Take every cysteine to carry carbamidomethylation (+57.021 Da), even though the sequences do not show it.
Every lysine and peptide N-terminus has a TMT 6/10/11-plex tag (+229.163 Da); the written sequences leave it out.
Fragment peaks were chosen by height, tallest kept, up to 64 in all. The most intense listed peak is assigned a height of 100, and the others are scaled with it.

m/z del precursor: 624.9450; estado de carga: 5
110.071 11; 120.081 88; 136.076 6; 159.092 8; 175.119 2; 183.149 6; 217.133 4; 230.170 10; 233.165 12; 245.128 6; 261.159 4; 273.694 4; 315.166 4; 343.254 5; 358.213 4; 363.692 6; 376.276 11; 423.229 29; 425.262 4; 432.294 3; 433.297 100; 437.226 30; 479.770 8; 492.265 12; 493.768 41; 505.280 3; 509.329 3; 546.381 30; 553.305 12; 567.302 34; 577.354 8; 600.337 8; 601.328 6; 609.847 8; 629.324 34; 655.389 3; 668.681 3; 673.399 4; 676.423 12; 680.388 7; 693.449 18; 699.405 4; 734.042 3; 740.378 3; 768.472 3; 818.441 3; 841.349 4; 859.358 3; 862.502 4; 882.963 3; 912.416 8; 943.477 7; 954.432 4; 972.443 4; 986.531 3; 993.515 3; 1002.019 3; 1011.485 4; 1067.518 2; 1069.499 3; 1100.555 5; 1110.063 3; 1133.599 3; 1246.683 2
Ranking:
#1 FDHPFLFIIFEEHTQSPIFLGK, probability 0.99
Modified residues: only the fixed ones
Elemental formula: C147[13C]8H224N30[15N]2O36
Share of listed intensity explained: 74%
Backbone bonds with an ion: 15 of 21
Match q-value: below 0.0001
Protein match: Alpha-1-antitrypsin 1-1 (Serpina1a, P07758)
Position in protein: 385-406
Organism: Mus musculus
Neutral mass: 3119.689 Da
Peaks accounted for: 110.071 immonium H; 120.081 immonium F; 217.133 int. PF-28; 230.170 whole tag; 233.165 int. FL-28; 245.128 int. PF; 261.159 int. FL; 273.694 y3^2; 315.166 b3^2; 358.213 int. PFL; 363.692 b4^2; 376.276 y1; 433.297 y2; 437.226 b5^2; 492.265 b2; 493.768 b6^2; 505.280 int. PFLF; 546.381 y3; 567.302 b7^2; 601.328 a3; 629.324 b3; 676.423 y4-17; 680.388 b9^2; 693.449 y4; 818.441 b11^2; 882.963 b12^2; 986.531 b6; 1002.019 b14^2; 1100.555 b16-18^2; 1133.599 b7; 1246.683 b8
Probable second peptide in the scan: SFLVWVNEEDHLR/3 at m/z 625.00, with 175.119 y1; 425.262 y3; 577.354 b3; 862.502 b5; 912.416 y7; 1011.485 y8

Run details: The sample material stems from Mus musculus. The sample: strain: C57BL/6N; sex: male and female mixed in TMT set. The digestion used trypsin. Fragmentation by HCD; spectra measured on Orbitrap Exploris 240.